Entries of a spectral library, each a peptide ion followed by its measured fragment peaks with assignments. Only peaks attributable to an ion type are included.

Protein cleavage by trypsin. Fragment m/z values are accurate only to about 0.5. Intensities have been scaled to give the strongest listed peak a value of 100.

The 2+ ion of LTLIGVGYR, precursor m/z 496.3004
175.11 3 y1
187.20 5 a2
215.06 12 b2
310.15 13 b3-H2O
338.35 9 y2
389.32 11 y7^2
395.27 30 y3
396.45 3 y3 isotope
413.30 13 a4
441.23 24 b4
442.21 2 b4 isotope
480.27 4 b5-H2O
487.44 55 parent-H2O^2
551.37 100 y5
552.41 8 y5 isotope
579.42 8 b6-H2O
597.23 14 b6
598.24 2 b6 isotope
664.56 35 y6
665.52 2 y6 isotope
777.43 50 y7
778.43 6 y7 isotope
878.64 4 y8
Probability: 99%